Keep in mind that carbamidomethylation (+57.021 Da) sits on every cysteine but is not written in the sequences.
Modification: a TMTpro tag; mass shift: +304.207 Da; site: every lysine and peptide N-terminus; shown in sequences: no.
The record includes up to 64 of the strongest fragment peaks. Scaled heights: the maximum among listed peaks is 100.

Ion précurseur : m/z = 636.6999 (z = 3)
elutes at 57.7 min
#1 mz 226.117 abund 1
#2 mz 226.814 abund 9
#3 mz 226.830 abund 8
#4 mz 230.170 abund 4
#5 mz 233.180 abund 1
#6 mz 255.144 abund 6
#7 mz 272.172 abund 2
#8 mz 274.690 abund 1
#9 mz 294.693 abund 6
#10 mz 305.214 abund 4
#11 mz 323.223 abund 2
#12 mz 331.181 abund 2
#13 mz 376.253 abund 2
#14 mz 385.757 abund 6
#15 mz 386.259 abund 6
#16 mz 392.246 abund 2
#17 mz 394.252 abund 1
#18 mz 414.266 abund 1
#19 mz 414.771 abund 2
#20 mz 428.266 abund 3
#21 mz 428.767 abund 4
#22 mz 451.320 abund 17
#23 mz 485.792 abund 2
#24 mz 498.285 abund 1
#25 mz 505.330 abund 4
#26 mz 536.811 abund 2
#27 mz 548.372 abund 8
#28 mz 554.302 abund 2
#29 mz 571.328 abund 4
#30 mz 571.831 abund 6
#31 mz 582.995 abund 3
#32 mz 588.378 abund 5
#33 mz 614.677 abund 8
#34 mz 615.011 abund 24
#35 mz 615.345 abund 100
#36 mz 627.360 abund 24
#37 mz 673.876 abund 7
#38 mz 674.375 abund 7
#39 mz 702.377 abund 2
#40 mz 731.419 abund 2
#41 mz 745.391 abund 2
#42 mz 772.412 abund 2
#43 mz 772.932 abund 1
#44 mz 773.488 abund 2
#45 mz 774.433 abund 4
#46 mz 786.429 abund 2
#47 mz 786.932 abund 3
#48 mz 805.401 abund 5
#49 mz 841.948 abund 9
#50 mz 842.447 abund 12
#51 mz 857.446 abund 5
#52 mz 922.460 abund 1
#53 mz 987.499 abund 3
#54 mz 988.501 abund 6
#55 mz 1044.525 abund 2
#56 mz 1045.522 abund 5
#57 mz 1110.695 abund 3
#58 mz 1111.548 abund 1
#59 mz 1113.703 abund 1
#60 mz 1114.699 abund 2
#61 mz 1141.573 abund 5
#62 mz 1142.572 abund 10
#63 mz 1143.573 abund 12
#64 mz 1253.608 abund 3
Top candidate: ANNGLM(ox)TLGPAPK [very likely]
Chemical formula: C71[13C]14H144N18[15N]4O24S
Theoretical neutral mass: 1907.0796 Da
Precursor mass error: -0.9 ppm
Matched intensity: 10%
Bonds covered: 5 of 12
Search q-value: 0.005
Source protein: Uncharacterized protein (Bd0161, Q6MRC7)
Species: Bdellovibrio bacteriovorus
Neutral mass: 1907.078 Da
Order taken from the database: N2-L5, M6-L8, G9-A11
Ions assigned:
451.320	y1
548.372	y2
305.214	intact tag
774.433	b5
773.488	y5
376.253	b1
485.792	y7-NH3²⁺
274.690	y2²⁺

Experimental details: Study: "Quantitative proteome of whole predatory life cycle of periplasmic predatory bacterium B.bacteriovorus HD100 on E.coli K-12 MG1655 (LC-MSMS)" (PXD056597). The sample analysed here came from Bdellovibrio bacteriovorus HD100. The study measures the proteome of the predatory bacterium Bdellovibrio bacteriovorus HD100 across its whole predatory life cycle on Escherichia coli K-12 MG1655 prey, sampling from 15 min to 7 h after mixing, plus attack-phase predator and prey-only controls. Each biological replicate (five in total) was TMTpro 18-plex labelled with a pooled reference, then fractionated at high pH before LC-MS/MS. Experimental condition: strain: HD100 and K-12 MG1655; material: cell pellet; genotype: wild type; medium: Ca/HEPES buffer. Protease: trypsin. Spectra were acquired on Orbitrap Fusion Lumos.